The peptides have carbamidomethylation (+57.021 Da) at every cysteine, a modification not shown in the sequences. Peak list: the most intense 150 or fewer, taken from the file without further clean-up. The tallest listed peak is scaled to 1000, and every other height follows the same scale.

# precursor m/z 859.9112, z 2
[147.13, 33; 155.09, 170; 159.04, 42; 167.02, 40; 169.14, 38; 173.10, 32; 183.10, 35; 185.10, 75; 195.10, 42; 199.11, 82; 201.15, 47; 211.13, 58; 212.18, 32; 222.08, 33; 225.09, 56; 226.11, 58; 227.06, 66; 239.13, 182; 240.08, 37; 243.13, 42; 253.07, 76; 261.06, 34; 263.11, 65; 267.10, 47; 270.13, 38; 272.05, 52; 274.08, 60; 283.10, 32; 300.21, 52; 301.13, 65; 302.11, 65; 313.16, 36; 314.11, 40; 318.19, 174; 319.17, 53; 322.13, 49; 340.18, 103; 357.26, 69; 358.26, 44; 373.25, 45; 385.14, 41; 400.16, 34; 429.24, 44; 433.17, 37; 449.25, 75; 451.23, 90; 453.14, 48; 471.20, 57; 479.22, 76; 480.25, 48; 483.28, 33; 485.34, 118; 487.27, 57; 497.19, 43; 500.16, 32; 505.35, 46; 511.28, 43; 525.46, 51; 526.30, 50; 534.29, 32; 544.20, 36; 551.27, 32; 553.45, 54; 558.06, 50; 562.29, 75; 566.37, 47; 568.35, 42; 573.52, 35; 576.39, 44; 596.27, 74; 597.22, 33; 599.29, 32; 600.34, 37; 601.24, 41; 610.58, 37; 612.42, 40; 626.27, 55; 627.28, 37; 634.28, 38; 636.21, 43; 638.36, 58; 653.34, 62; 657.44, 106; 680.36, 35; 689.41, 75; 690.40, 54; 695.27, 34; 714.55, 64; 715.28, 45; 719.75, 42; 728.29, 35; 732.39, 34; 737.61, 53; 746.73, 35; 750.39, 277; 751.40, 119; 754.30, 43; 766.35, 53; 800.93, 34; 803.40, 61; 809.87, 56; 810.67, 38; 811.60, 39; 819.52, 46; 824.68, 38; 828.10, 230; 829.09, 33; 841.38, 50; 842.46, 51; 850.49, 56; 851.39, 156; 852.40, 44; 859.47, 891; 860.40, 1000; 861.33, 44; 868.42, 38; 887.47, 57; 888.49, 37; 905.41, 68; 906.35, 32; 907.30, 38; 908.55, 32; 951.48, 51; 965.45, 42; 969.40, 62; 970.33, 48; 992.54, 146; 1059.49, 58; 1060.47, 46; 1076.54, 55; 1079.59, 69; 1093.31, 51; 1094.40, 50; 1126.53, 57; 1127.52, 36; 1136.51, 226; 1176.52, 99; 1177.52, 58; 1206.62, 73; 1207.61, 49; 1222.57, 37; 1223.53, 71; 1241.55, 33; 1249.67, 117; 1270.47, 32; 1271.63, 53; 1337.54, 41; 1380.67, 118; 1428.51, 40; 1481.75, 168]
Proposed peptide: LLDHM(ox)QNTPGFMYK(+8), probability 99%
Precursor mass error: +1.8 ppm | Explained intensity: 21% | Source protein: ATP-dependent RNA helicase DDX18 (DDX18, Q9NVP1) | Neutral mass: 1717.808 Da | Order taken from the database: none
Peaks accounted for: 750.39 [y(6)] | 318.19 [y(2)] | 155.09 [y(1)] | 851.39 [y(7)] | 751.40 [y(6) M+1] | 485.34 [b(8)²⁺] | 451.23 [a(4)] | 199.11 [a(2)] | 479.22 [b(4)] | 689.41 [y(11)²⁺] | 449.25 [y(3)] | 596.27 [y(4)] | 1223.53 [y(10)-NH3] | 227.06 [b(2)] | 301.13 [y(2)-NH3] | 653.34 [y(5)] | 969.40 [b(8)] | 626.27 [b(5)] | 970.33 [b(8) M+1] | 852.40 [y(7) M+1] | 754.30 [b(6)] | 965.45 [y(8)] | 314.11 [a(3)] | 868.42 [b(7)] | 1222.57 [y(10)-H2O] | 597.22 [y(4) M+1] | 1270.47 [b(11)]

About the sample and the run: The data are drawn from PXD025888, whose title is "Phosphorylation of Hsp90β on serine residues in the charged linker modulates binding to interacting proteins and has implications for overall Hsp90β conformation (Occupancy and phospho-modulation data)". The sample under study is from Homo sapiens. Analysis was carried out on Orbitrap Fusion. Fragment m/z values are accurate only to about 0.5.